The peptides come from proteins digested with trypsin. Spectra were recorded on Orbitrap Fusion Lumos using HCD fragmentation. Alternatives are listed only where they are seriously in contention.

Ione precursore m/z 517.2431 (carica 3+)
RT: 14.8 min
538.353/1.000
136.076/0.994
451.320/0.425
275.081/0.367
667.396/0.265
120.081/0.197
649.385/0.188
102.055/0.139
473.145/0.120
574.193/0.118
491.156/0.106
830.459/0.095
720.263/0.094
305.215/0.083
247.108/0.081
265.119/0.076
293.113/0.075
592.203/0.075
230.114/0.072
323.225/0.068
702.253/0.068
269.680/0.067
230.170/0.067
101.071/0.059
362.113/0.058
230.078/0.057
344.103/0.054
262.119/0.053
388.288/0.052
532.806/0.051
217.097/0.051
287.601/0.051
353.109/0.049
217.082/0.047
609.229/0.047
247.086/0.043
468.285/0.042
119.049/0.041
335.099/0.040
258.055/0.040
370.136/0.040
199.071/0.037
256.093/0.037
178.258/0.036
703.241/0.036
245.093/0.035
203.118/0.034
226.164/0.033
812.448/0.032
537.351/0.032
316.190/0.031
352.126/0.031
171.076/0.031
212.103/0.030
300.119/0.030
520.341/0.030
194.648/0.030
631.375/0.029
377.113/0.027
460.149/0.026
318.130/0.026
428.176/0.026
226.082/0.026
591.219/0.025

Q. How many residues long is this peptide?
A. 10 residues long.

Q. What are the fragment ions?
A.
101.07: imm. Q
102.06: imm. E
136.08: imm. Y
199.07: internal-SE-H2O
212.10: internal-TQ-H2O
217.08: internal-SE
226.16: y1 2+
230.11: internal-TQ
247.09: a2
258.06: b2-NH3
265.12: internal-YE-CO
269.68: y2 2+
275.08: b2
293.11: internal-YE
300.12: internal-SET-H2O
305.22: whole tag
318.13: internal-SET
344.10: b3-H2O
362.11: b3
377.11: internal-C[Carbamidomethyl]SE
451.32: y1
473.15: b4-H2O
491.16: b4
520.34: y2-H2O
538.35: y2
574.19: b5-H2O
592.20: b5
649.39: y3-H2O
667.40: y3
702.25: b6-H2O
703.24: b6-NH3
720.26: b6
812.45: y4-H2O
830.46: y4

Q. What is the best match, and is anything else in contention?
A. NC[Carbamidomethyl]SETQYESK[TMTpro] (confidence 0.99)

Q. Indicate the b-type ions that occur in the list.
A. b2, b3, b4, b5 and b6.

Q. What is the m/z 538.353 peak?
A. Peak at m/z 538.353, assigned y2: the last 2 residues (SK), charge 1+.